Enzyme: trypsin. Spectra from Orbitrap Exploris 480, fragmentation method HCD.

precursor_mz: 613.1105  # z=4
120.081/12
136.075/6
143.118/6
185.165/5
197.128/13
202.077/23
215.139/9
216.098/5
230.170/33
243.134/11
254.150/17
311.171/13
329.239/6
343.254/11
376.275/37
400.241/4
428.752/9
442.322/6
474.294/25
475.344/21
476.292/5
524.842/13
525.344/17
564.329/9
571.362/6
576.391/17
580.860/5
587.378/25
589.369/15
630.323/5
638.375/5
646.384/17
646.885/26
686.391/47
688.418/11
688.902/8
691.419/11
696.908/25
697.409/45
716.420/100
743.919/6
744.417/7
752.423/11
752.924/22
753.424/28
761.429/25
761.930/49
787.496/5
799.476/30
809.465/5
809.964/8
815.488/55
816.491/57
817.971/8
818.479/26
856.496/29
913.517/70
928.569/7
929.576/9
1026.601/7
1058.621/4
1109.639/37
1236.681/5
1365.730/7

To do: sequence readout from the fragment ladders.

With m/z 613.1105 and charge 4+, the precursor has a neutral mass of 2448.413 Da.

y series, read from the C-terminus, starting from water plus a proton (19.018):
y1 376.275: +357.257 = K(+229.16)
y2 475.344: +99.069 = V
y3 576.391: +101.047 = T
y4 691.419: +115.028 = D
Subtracting the last y ion from MH+: 1758.00 = an unread stretch

Starting from a proton (1.007), the b series reads from the N-terminus:
b1 343.254: +342.247 = L/I with the terminal +229.16
b2 474.294: +131.040 = M
b3 587.378: +113.084 = L/I
b4 716.420: +129.042 = E
b5 815.488: +99.068 = V
b6 928.569: +113.081 = L/I

Joining the ladders at b 928.569 and y 691.419: 830.44 = an unread stretch

Together the steps give [TMT6plex]-LMLEVL{830.44}DTVK[TMT6plex], with each open stretch written as its mass. Any L could be I.

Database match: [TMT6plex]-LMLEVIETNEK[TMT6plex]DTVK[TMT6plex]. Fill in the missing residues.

830.44 = ETNEK[TMT6plex] (calculated 830.434)
Peptide mass: 2448.412 Da (calculated).

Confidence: near certain
Fragment matches: [(376.275, "y1"), (475.344, "y2"), (576.391, "y3"), (691.419, "y4"), (524.842, "y5^2"), (589.369, "y6^2"), (646.384, "y7^2"), (696.908, "y8^2"), (761.429, "y9^2"), (817.971, "y10^2"), (343.254, "b1"), (474.294, "b2"), (587.378, "b3"), (716.420, "b4"), (815.488, "b5"), (928.569, "b6"), (752.423, "y9-18^2"), (809.465, "y10-17^2"), (787.496, "a5"), (230.170, "whole tag"), (646.885, "y7^2 M+1"), (809.964, "y10-17^2 M+1"), (816.491, "b5 M+1")]